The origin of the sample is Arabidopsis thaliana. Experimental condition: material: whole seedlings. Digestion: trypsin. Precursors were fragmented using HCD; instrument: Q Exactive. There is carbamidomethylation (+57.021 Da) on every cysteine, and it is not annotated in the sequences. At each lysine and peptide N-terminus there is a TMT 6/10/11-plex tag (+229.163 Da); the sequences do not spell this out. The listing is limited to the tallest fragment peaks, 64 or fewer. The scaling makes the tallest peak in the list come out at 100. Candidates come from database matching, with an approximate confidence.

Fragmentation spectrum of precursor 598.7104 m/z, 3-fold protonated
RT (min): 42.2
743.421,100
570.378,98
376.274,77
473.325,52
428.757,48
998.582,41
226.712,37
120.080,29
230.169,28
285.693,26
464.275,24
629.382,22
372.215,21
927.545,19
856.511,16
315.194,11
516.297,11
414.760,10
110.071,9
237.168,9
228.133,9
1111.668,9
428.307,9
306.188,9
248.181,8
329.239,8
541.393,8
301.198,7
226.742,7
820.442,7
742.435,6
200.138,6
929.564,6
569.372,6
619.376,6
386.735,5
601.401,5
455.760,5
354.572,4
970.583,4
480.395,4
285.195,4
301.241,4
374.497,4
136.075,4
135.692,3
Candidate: AQSINIAALIPPK, probability 99%
Mods: only the fixed ones | Calculated monoisotopic mass: 1793.1181 Da | Backbone bonds with an ion: 10 of 12 | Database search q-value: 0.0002 | Stretches of unproven order: A1-S3
Peak annotations:
ion	m/z
y(1)	376.274
y(2)	473.325
y(2)++	237.168
y(3)	570.378
y(3)++	285.693
b(3)	516.297
b(4)	629.382
b(5)	743.421
b(6)	856.511
b(7)	927.545
b(8)	998.582
b(9)	1111.668
a(8)	970.583
internal IN-CO	200.138
internal IN	228.133
cleaved tag	230.169